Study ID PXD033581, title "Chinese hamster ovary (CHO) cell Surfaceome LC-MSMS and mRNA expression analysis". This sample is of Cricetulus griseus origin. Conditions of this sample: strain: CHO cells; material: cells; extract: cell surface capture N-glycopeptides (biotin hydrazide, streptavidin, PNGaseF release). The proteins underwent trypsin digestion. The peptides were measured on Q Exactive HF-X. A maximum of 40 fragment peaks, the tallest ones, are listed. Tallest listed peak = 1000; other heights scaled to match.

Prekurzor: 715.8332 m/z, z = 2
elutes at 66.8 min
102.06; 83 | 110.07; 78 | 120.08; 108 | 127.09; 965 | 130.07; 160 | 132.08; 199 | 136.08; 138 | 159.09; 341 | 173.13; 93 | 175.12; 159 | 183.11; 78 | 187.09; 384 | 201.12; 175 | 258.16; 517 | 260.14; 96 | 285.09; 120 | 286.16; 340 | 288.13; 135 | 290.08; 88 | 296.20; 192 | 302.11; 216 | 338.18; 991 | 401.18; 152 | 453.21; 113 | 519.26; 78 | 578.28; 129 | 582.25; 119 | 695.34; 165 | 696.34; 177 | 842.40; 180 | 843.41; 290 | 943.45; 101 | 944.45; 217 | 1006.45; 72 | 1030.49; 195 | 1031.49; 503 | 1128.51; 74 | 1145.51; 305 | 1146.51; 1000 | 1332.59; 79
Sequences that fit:
- VWN[Deamidated]STFIEDYR - 99%
Modifications: deamidation on N3; Intensity explained: 44%; From protein: Integrin alpha-3 (ITGA3, P17852); Location: 933-943; Organism: Cricetulus griseus; Precursor neutral mass: 1429.652 Da
Annotated peaks:
* 175.12 = y1
* 338.18 = y2
* 453.21 = y3
* 582.25 = y4
* 695.34 = y5
* 842.40 = y6
* 943.45 = y7
* 1030.49 = y8
* 1145.51 = y9
* 286.16 = b2
* 401.18 = b3
* 258.16 = a2
* 302.11 = int(WN[Deamidated])
* 102.06 = immonium E
* 120.08 = immonium F
* 136.08 = immonium Y
* 159.09 = immonium W